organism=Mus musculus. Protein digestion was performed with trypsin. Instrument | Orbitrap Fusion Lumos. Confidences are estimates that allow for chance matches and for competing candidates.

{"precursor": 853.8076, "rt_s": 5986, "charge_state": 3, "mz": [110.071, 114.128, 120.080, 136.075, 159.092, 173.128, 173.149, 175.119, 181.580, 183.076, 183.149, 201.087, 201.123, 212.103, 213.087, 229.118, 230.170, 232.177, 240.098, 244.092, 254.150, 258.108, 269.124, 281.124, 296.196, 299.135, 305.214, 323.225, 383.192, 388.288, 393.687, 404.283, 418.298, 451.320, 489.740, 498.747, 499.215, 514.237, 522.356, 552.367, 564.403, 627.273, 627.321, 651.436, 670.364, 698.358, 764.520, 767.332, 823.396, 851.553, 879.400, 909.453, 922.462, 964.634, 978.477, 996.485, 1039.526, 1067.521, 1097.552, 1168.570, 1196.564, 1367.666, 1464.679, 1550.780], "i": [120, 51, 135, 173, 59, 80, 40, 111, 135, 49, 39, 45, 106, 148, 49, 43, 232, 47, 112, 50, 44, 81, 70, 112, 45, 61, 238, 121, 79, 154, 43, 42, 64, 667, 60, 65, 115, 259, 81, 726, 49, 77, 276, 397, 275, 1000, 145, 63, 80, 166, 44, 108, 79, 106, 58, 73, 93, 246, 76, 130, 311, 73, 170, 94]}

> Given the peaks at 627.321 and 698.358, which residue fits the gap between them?
The difference is 71.037, which corresponds to alanine (A), residue mass 71.037.

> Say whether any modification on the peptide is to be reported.
Yes; a TMTpro tag on K21.

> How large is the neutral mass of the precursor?
Take the m/z, subtract 1.00728, multiply what remains by 3, and you get 2558.401 Da.

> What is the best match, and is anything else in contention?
{"RNQDLAPNSAEQASILSLVTK[+304.2071]": "very high, 99%"}

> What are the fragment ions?
ion	m/z
b6	698.36
y2	552.37
y1	451.32
y3	651.44
b11	1196.56
b5	627.32
a6	670.36
b4	514.24
b10	1067.52
cleaved tag	305.21
b14-H2O	1464.68
y5	851.55
PN internal	212.10
y4	764.52
a11	1168.57
PNSAE internal	499.22
PNS-H2O internal	281.12
EQ-H2O internal	240.10
b8	909.45
SI internal	201.12
y6	964.63
a10	1039.53
EQ internal	258.11
SI-CO internal	173.13
PNSAEQ internal	627.27
b9	996.49
b9²⁺	498.75
PNS internal	299.14
b9-H2O²⁺	489.74
b9-H2O	978.48
QD internal	244.09
AE-H2O internal	183.08
AE internal	201.09
DL internal	229.12

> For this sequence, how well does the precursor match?
The calculated value is m/z 853.8069, and the resulting error is +0.8 ppm.

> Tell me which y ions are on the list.
y1, y2, y3, y4, y5 and y6.